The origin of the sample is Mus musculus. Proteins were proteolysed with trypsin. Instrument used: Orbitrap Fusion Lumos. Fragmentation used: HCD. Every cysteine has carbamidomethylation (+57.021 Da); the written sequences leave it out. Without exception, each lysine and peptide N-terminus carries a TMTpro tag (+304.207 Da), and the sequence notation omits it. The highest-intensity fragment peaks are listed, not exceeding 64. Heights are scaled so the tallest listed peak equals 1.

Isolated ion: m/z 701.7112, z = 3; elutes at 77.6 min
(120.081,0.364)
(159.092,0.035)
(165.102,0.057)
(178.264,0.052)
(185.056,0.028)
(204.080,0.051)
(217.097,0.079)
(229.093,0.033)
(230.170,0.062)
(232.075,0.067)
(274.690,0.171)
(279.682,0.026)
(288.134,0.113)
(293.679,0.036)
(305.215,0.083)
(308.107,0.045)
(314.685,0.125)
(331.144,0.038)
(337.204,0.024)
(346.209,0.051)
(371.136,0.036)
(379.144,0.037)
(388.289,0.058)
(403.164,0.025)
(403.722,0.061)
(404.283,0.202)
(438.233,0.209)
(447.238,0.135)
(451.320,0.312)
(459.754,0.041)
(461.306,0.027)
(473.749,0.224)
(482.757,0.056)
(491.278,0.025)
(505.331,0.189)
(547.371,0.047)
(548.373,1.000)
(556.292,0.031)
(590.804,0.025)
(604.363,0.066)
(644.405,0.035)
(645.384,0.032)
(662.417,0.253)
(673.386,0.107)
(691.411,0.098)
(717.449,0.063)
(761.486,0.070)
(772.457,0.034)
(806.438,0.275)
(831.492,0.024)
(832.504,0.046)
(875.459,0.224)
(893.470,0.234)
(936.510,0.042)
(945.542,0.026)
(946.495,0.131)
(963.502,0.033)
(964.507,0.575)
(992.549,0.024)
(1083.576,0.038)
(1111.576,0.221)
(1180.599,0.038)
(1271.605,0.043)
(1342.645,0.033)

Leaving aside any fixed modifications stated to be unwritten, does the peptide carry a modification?
None to report.

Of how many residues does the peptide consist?
Number of residues: 13.

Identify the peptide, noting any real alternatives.
VTWDSAFCAVNPK (almost certain, 99%)

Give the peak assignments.
120.081 imm F | 159.092 imm W | 204.080 internal-CA-CO | 232.075 internal-CA | 274.690 y2 2+ | 288.134 internal-TW | 305.215 intact tag | 308.107 internal-FC | 331.144 internal-CAV | 379.144 internal-AFC | 403.164 internal-TWD | 404.283 b1 | 451.320 y1 | 505.331 b2 | 548.373 y2 | 644.405 y3-H2O | 645.384 y3-NH3 | 662.417 y3 | 691.411 b3 | 761.486 y4 | 806.438 b4 | 875.459 b5-H2O | 893.470 b5 | 936.510 a6 | 946.495 b6-H2O | 964.507 b6 | 992.549 y6 | 1083.576 a7 | 1111.576 b7 | 1271.605 b8 | 1342.645 b9

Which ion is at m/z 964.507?
m/z 964.507 is b6: the first 6 residues (VTWDSA), charge 1+.

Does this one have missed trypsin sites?
There are none.

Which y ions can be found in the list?
y1, y2, y3, y4 and y6.

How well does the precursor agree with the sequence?
Calculated m/z 701.7111 implies an error of +0.1 ppm.